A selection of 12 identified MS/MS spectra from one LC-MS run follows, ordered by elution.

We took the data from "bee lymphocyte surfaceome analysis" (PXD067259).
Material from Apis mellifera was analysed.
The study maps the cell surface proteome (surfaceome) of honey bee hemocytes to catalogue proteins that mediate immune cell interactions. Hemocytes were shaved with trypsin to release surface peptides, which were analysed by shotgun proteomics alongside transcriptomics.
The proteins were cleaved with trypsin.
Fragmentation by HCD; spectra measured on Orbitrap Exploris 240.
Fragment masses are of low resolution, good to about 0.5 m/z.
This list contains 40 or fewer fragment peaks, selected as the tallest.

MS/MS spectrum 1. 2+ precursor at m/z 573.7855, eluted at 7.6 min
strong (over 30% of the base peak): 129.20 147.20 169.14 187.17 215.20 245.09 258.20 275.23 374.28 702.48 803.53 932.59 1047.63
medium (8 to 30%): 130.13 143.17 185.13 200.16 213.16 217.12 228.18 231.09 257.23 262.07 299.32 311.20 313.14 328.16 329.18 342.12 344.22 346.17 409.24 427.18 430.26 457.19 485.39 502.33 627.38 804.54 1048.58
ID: VDETEAQVQK
Assignment confidence: confident, 99%
Precursor error: +0.0 ppm
Backbone bonds with an ion: 8 of 9
Assigned peaks:
m/z 215.20: b2
m/z 187.17: a2
m/z 374.28: y3
m/z 258.20: y2-NH3
m/z 147.20: y1
m/z 803.53: y7
m/z 1047.63: y9
m/z 932.59: y8
m/z 702.48: y6
m/z 275.23: y2
m/z 129.20: y1-H2O
m/z 502.33: y4
m/z 1048.58: y9 iso1
m/z 257.23: y2-H2O
m/z 804.54: y7 iso1
m/z 627.38: b6-H2O
m/z 344.22: b3
m/z 427.18: b4-H2O
m/z 485.39: y4-NH3

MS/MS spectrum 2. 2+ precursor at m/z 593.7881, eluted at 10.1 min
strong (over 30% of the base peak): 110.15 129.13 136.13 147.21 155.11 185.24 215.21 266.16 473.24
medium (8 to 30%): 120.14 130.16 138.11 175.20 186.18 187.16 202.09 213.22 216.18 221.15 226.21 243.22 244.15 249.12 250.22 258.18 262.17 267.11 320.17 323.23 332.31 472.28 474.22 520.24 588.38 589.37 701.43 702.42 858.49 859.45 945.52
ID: LENEIDSPNR
Assignment confidence: probable, 90%
Precursor error: -0.8 ppm
Backbone bonds with an ion: 5 of 9
Assigned peaks:
m/z 473.24: y4
m/z 215.21: a2
m/z 243.22: b2
m/z 588.38: y5
m/z 175.20: y1
m/z 701.43: y6

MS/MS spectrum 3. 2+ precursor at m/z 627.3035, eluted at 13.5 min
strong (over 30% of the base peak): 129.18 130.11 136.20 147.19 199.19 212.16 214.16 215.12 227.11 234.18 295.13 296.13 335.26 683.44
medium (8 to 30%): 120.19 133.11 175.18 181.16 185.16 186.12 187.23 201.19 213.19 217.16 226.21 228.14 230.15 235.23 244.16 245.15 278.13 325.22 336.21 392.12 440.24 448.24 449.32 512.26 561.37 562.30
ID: EDNNGYLITSK
Assignment confidence: confident, 99%
Precursor error: -0.9 ppm
Backbone bonds with an ion: 5 of 10
Assigned peaks:
m/z 129.18: y1-H2O
m/z 335.26: y3
m/z 234.18: y2
m/z 147.19: y1
m/z 136.20: imm Y
m/z 227.11: b2-H2O
m/z 448.24: y4 or y8++
m/z 217.16: a2 or y2-NH3
m/z 561.37: y5
m/z 512.26: b5-H2O
m/z 245.15: b2

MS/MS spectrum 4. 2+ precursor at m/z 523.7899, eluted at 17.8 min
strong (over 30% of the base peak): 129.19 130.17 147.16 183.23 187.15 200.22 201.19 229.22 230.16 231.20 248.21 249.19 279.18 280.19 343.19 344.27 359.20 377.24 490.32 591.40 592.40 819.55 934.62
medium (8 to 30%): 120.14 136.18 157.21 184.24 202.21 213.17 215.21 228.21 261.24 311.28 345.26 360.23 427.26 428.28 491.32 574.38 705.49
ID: LDNITLETK
Assignment confidence: confident, 99%
Precursor error: -0.3 ppm
Backbone bonds with an ion: 7 of 8
Assigned peaks:
m/z 201.19: a2
m/z 248.21: y2
m/z 229.22: b2
m/z 591.40: y5
m/z 343.19: b3
m/z 147.16: y1
m/z 129.19: y1-H2O
m/z 490.32: y4
m/z 377.24: y3
m/z 574.38: y5-NH3

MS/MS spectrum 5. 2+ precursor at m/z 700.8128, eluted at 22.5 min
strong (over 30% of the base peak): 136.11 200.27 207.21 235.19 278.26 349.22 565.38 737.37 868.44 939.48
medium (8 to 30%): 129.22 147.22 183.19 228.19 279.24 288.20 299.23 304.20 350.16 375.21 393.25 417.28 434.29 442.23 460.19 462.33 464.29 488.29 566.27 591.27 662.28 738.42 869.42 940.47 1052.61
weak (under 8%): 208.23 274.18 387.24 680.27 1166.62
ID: AYNIAMGDTADMK
Assignment confidence: confident, 99%
Precursor error: -0.1 ppm
Backbone bonds with an ion: 11 of 12
Assigned peaks:
m/z 207.21: a2
m/z 278.26: y2
m/z 349.22: b3
m/z 235.19: b2
m/z 939.48: y9
m/z 136.11: imm Y
m/z 737.37: y7
m/z 868.44: y8
m/z 565.38: y5
m/z 940.47: y9 iso1
m/z 393.25: y3
m/z 662.28: y6-H2O
m/z 147.22: y1
m/z 869.42: y8 iso1
m/z 464.29: y4
m/z 375.21: y3-H2O
m/z 738.42: y7 iso1
m/z 129.22: y1-H2O
m/z 350.16: b3 iso1
m/z 1052.61: y10
m/z 434.29: a4
m/z 462.33: b4
m/z 566.27: y5 iso1
m/z 680.27: y6
m/z 1166.62: y11

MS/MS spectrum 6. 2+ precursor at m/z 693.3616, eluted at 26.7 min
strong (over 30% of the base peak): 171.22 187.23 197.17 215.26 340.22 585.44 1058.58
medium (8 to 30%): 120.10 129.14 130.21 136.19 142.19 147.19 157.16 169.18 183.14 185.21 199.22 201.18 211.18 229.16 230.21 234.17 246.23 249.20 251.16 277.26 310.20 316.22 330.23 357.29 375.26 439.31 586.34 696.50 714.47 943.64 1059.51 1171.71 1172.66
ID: ITLDNDEPIEVK
Assignment confidence: confident, 99%
Precursor error: +0.1 ppm
Backbone bonds with an ion: 8 of 11
Assigned peaks:
m/z 187.23: a2
m/z 585.44: y5
m/z 215.26: b2
m/z 1058.58: y9
m/z 197.17: b2-H2O
m/z 246.23: y2
m/z 147.19: y1
m/z 375.26: y3
m/z 357.29: y3-H2O
m/z 1059.51: y9 iso1
m/z 129.14: y1-H2O
m/z 586.34: y5 iso1
m/z 1171.71: y10
m/z 229.16: y2-NH3
m/z 714.47: y6
m/z 310.20: b3-H2O
m/z 943.64: y8
m/z 1172.66: y10 iso1
m/z 696.50: y6-H2O

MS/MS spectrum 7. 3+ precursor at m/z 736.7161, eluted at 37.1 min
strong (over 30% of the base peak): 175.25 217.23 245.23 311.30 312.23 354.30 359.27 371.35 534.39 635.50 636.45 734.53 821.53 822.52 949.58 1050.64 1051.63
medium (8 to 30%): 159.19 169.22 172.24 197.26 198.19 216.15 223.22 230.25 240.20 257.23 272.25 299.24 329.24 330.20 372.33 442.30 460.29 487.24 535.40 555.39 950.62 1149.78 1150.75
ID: MINTLTEQQVTQSVTYPVR
Assignment confidence: confident, 99%
Precursor error: +0.4 ppm
Backbone bonds with an ion: 12 of 18
Assigned peaks:
m/z 217.23: a2
m/z 635.50: y5
m/z 821.53: y7
m/z 371.35: y3
m/z 1050.64: y9
m/z 1051.63: y9 iso1
m/z 949.58: y8
m/z 534.39: y4
m/z 734.53: y6
m/z 354.30: y3-NH3
m/z 822.52: y7 iso1
m/z 636.45: y5 iso1
m/z 175.25: y1
m/z 245.23: b2
m/z 359.27: b3
m/z 442.30: b4-H2O
m/z 950.62: y8 iso1
m/z 460.29: b4
m/z 257.23: y2-NH3
m/z 555.39: b5-H2O
m/z 1149.78: y10
m/z 372.33: y3 iso1
m/z 535.40: y4 iso1
m/z 1150.75: y10 iso1

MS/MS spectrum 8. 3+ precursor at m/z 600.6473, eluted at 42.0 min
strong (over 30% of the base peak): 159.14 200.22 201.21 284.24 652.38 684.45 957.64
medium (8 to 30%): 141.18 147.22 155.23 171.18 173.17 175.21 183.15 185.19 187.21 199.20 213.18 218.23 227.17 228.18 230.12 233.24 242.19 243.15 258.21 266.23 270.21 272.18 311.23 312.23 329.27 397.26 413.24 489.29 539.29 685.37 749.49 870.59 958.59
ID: NIQEATWSSVSSIIHK
Assignment confidence: probable, 90%
Precursor error: -0.7 ppm
Backbone bonds with an ion: 7 of 15
Assigned peaks:
m/z 200.22: a2
m/z 284.24: y2
m/z 159.14: imm W
m/z 957.64: y9
m/z 684.45: y6
m/z 397.26: y3
m/z 539.29: b5-NH3
m/z 147.22: y1
m/z 228.18: b2
m/z 266.23: y2-H2O
m/z 199.20: y3++
m/z 958.59: y9 iso1
m/z 870.59: y8
m/z 685.37: y6 iso1

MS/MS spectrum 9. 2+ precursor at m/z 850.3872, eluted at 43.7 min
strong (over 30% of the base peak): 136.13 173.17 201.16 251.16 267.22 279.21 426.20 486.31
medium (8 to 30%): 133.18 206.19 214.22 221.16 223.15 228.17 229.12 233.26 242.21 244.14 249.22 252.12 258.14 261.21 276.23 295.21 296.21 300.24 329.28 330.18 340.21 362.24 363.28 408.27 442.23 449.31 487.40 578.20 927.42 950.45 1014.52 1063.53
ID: SLQIMNEAGLMESYN
Assignment confidence: probable, 90%
Precursor error: +0.3 ppm
Backbone bonds with an ion: 5 of 14
Assigned peaks:
m/z 279.21: y2-NH3
m/z 136.13: imm Y
m/z 201.16: b2
m/z 173.17: a2
m/z 329.28: b3
m/z 133.18: y1
m/z 296.21: y2
m/z 442.23: b4
m/z 927.42: b9-NH3

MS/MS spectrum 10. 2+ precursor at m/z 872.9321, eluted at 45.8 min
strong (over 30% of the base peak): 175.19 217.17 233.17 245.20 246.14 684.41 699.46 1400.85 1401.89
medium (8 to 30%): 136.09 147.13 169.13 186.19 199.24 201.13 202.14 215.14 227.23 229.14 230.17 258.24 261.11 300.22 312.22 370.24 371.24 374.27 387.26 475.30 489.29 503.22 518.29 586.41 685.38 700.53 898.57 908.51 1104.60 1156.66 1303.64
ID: MNVPFEETLPSLPDR
Assignment confidence: confident, 99%
Precursor error: -0.3 ppm
Backbone bonds with an ion: 8 of 14
Assigned peaks:
m/z 246.14: b2
m/z 684.41: y6
m/z 1400.85: y12
m/z 1401.89: y12 iso1
m/z 175.19: y1
m/z 898.57: y8
m/z 387.26: y3
m/z 229.14: b2-NH3
m/z 370.24: y3-NH3
m/z 685.38: y6 iso1
m/z 1156.66: y10
m/z 1303.64: y11

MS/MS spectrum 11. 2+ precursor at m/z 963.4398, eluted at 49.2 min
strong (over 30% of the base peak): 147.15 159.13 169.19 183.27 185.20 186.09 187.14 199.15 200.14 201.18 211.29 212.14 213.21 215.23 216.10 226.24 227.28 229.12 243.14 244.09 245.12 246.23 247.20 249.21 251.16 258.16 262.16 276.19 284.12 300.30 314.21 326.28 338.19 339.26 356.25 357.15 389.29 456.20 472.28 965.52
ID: ELLEMLDSMSGLSDEEK
Assignment confidence: probable, 90%
Precursor error: +0.3 ppm
Backbone bonds with an ion: 4 of 16
Assigned peaks:
m/z 243.14: b2
m/z 215.23: a2
m/z 147.15: y1
m/z 276.19: y2
m/z 356.25: b3
m/z 338.19: b3-H2O

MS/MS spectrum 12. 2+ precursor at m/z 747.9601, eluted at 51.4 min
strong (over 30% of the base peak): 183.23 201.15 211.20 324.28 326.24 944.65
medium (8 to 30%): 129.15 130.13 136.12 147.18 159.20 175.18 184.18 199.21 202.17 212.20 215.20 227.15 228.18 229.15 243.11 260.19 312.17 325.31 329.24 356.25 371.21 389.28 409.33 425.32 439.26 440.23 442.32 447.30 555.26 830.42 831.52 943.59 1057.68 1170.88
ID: DLPLIINTLLELK
Assignment confidence: confident, 99%
Precursor error: -0.8 ppm
Backbone bonds with an ion: 8 of 12
Assigned peaks:
m/z 211.20: b2-H2O
m/z 201.15: a2
m/z 326.24: b3
m/z 229.15: b2
m/z 260.19: y2
m/z 147.18: y1
m/z 439.26: b4
m/z 371.21: y3-H2O
m/z 129.15: y1-H2O
m/z 943.59: y8
m/z 243.11: y2-NH3
m/z 389.28: y3
m/z 830.42: y7